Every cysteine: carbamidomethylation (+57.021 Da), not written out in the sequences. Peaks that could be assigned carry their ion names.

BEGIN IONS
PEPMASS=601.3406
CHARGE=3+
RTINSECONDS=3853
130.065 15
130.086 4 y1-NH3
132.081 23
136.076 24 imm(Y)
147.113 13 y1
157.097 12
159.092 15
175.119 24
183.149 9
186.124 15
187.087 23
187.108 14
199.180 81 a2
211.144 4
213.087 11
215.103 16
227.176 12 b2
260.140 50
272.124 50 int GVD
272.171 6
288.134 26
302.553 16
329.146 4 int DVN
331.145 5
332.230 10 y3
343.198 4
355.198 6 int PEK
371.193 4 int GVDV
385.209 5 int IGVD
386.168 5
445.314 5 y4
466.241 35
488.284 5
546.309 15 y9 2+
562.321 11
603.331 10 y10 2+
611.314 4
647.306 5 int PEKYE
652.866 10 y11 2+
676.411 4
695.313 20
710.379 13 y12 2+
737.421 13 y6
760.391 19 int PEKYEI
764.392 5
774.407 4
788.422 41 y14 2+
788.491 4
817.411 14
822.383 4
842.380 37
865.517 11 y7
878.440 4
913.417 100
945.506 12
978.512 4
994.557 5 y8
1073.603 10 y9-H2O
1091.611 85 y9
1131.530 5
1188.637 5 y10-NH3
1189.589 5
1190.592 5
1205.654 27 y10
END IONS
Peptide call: IIGVDVNPEKYEIGKK
Match confidence: 0.99
Modifications: none; Error: +0.8 ppm; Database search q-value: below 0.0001; From protein: alcohol dehydrogenase (KK1_005794, A0A151U1P5); Taxon: Cajanus cajan
Probable co-eluting peptide: TWAFNDAGYR [z=2] - 175.119 y1, 288.134 b2, 466.241 y4, 695.313 y6, 842.380 y7, 913.417 y8

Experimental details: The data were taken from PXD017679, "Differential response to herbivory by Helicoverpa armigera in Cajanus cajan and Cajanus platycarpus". The specimen is from Cajanus cajan. Recorded for this sample: material: leaf. Digestion: trypsin. The mass spectrometer used for acquisition was Q Exactive HF.